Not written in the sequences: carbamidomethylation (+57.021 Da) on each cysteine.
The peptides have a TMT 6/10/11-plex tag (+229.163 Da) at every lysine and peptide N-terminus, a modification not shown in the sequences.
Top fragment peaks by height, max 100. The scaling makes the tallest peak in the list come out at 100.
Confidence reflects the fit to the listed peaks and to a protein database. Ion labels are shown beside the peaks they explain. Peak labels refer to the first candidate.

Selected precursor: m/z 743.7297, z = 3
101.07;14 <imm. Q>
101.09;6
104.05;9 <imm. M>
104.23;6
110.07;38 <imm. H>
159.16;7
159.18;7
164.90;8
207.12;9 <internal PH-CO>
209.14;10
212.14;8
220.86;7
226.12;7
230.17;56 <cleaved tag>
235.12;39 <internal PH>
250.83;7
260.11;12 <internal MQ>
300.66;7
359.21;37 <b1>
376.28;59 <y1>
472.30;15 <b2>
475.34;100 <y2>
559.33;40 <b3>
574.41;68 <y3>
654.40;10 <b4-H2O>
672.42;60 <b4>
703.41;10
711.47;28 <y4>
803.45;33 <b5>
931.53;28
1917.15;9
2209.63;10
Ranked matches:
#1 EISIMQQCDSPHVVK, almost certain
Elemental formula: C90[13C]8H163N23[15N]2O29S2
Precursor error: -1.2 ppm
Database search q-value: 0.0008
From protein: Serine/threonine-protein kinase 4 (STK4, Q13043)
Measured neutral mass: 2228.167 Da
Residues whose order the peaks leave open: Q6-P11

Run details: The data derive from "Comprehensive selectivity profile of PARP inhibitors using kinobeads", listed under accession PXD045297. Derived from Homo sapiens. Sample details: material: lysate mix of HEK293, K-562, HepG2 cells and placenta; method: kinobeads pull-down, TMT labelled. The proteins underwent trypsin digestion.